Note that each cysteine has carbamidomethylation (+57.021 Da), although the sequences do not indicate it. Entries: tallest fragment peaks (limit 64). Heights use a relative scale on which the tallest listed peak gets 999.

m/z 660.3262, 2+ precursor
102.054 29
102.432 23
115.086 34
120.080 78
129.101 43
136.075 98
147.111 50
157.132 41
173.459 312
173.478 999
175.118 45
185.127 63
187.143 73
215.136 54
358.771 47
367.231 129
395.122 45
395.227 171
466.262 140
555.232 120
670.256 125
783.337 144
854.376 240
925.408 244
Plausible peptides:
  (-17.03)-QAVLAALDCGYR (confidence 0.99)
PTMs: cyclisation to pyroglutamate on the N-terminus
Mass error: +2.9 ppm
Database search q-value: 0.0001
Observed mass: 1318.638 Da
Order taken from the database: Q1-L4, C9-Y11
Annotation: 136.075 is immonium Y, 175.118 is y1, 367.231 is a4, 395.227 is b4, 466.262 is b5, 555.232 is y4, 670.256 is y5, 783.337 is y6, 854.376 is y7, 925.408 is y8

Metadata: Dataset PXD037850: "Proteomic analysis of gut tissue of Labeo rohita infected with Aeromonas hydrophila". Origin (species): Labeo rohita. Experimental condition: material: intestine tissue; treatment: vehicle (PBS injection); time: 48 hours post infection. The enzyme used for digestion was trypsin. Tandem mass spectra were obtained on Orbitrap Fusion by means of HCD fragmentation.